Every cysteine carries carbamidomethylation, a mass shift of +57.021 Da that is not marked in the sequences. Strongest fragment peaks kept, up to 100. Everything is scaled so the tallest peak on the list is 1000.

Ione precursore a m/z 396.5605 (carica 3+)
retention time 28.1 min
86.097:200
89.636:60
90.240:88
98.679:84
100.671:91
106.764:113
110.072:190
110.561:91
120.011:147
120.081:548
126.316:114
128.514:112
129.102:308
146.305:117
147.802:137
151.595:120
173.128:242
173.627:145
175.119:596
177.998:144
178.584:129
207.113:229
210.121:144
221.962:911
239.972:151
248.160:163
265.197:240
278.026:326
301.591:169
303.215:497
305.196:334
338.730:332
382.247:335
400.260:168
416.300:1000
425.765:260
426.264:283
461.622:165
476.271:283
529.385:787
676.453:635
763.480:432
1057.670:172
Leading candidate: HWTSFLKLR
Certainty: 98%
Elemental formula: C57H86N16O12
Calculated mass: 1186.6611 Da
Precursor error: -1.2 ppm
Explained intensity: 45%
Cleavages seen: 5 of 8
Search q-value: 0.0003
Measured neutral mass: 1186.660 Da
Explained peaks: 86.097 = imm(L/I), 110.072 = imm(H), 120.081 = imm(F), 175.119 = y1, 265.197 = y4++, 338.730 = y5++, 382.247 = y6++, 416.300 = y3, 529.385 = y4, 676.453 = y5, 763.480 = y6

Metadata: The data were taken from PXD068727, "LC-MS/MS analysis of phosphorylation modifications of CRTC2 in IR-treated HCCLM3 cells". Sample from Homo sapiens. Experimental condition: strain: HCCLM3; material: cells; treatment: ionizing irradiation; extract: CRTC2 pull-down, tryptic digest. The peptides come from proteins digested with trypsin. MS instrument: Orbitrap Eclipse | fragmentation: HCD.